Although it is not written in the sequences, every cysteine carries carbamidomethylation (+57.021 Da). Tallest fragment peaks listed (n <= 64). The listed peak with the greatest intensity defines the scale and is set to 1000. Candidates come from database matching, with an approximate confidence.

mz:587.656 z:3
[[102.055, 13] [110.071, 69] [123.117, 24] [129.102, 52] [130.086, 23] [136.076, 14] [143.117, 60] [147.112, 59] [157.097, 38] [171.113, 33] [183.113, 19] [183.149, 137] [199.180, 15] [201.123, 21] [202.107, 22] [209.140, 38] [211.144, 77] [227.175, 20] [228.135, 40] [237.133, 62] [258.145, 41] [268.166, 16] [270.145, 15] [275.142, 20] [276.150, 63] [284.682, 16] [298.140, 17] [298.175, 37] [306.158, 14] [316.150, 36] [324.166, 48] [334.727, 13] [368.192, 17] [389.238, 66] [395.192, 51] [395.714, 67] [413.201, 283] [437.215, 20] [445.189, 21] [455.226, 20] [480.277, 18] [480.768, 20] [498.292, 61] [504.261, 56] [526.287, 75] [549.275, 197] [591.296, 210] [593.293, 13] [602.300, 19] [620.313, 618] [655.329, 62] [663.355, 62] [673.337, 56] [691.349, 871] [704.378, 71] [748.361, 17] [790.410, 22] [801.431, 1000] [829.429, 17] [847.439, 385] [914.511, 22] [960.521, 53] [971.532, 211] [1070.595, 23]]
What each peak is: 147.11 -> y1; 276.15 -> y2; 389.24 -> y3; 504.26 -> y4; 591.30 -> y5; 704.38 -> y6; 801.43 -> y7; 914.51 -> y8; 971.53 -> y9; 1070.60 -> y10; 237.13 -> b2; 324.17 -> b3; 549.28 -> b6; 275.14 -> b6++; 620.31 -> b7; 691.35 -> b8; 790.41 -> b9; 395.71 -> b9++; 847.44 -> b10; 960.52 -> b11; 480.77 -> b11++; 129.10 -> y1-H2O; 130.09 -> y1-NH3; 258.15 -> y2-H2O; 306.16 -> b3-H2O; 202.11 -> b4-H2O++; 602.30 -> b7-H2O; 673.34 -> b8-H2O; 829.43 -> b10-H2O; 209.14 -> a2; 663.36 -> a8; 143.12 -> int. AV-CO; 157.10 -> int. VG; 171.11 -> int. AV; 183.11 -> int. LS-H2O; 183.15 -> int. LP-CO; 201.12 -> int. LS; 211.14 -> int. LP; 228.14 -> int. AVG; 268.17 -> int. GLP; 298.14 -> int. LSD-H2O; 298.18 -> int. PLS; 316.15 -> int. LSD; 368.19 -> int. PAGAA; 413.20 -> int. PLSD; 445.19 -> int. SDIE; 526.29 -> int. PLSDI; 655.33 -> int. PLSDIE; 102.06 -> imm. E; 110.07 -> imm. H
Possible identities: {"HVSPAGAAVGLPLSDIEK": "very high, 99%"}
Formula: C78H129N21O25 | Calculated monoisotopic mass: 1759.9468 Da | Backbone bonds with an ion: 14 of 17 | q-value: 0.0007 | Protein match: Bifunctional phosphoribosylaminoimidazolecarboxamide formyltransferase/IMP cyclohydrolase (DASC09_018750, A0AAV5QJJ6) | Position in protein: 264-281 | Stretches of unproven order: H1-V2, P4-G6

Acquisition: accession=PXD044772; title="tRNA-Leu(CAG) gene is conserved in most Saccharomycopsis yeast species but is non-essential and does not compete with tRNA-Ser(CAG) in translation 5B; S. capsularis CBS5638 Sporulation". Material from Saccharomycopsis capsularis was analysed. Conditions of this sample: strain: CBS5638; material: cells; treatment: sporulation; time: 24 days; medium: YM agar. The proteins underwent trypsin digestion. Acquired on Q Exactive. The peak lists were processed by MaxQuant, which moves fragments of known charge to their 1+ m/z.